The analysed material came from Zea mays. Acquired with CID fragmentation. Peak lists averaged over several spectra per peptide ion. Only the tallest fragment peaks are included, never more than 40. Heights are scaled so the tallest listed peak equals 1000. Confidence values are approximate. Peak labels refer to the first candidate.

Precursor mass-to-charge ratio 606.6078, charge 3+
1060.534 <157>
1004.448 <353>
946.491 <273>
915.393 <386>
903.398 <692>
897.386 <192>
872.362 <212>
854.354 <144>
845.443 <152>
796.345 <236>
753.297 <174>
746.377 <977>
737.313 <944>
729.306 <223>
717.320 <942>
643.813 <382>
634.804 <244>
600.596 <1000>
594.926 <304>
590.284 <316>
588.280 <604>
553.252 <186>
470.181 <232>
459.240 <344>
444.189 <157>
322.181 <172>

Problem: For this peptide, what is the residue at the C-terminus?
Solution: R = arginine.

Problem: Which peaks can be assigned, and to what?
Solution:
- 322.18: y2
- 459.24: y3
- 588.28: y4
- 717.32: y5
- 903.40: y6
- 1004.45: y7
- 737.31: y11^2
- 915.39: b8
- 553.25: b5-H2O
- 897.39: b8-H2O
- 600.60: prec-H2O^3
- 470.18: PENE internal

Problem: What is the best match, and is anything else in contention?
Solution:
1) ESKPENETWEEHFR - 99%

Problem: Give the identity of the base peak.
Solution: The peak at m/z 600.596 is the ion prec-H2O^3, which here means the whole peptide after loss of water.

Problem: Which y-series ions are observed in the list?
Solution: y2, y3, y4, y5, y6, y7 and y11.